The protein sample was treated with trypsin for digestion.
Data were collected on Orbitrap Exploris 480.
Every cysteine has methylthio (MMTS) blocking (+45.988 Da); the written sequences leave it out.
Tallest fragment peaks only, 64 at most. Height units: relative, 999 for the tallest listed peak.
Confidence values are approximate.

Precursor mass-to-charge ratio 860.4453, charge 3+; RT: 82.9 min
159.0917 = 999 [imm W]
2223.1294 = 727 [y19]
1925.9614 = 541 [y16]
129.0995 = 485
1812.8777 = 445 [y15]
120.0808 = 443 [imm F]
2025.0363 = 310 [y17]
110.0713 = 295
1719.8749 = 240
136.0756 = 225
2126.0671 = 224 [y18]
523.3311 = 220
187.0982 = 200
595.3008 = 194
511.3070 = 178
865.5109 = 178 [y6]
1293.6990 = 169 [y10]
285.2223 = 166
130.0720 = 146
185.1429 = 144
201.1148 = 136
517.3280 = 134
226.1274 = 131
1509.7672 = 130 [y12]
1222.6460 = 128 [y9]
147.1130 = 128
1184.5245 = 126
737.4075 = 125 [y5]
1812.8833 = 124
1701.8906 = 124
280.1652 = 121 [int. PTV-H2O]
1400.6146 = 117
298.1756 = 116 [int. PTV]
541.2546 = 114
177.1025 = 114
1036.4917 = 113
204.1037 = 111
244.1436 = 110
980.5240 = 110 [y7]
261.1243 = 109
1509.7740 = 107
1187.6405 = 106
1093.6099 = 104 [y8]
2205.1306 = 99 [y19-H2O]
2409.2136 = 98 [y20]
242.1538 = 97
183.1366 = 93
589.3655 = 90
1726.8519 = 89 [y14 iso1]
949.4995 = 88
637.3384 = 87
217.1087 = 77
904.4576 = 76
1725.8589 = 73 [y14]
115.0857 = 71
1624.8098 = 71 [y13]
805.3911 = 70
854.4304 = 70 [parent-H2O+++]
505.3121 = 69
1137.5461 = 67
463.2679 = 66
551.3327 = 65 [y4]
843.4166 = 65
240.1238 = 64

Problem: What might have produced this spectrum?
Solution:
  AVWPTVLSTDSEAELDKWFTKR	0.99

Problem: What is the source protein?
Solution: Ubiquitin domain-containing protein UBFD1 (EOD39_0249, A0A444UBF6, Acipenser ruthenus), residues 871 to 892.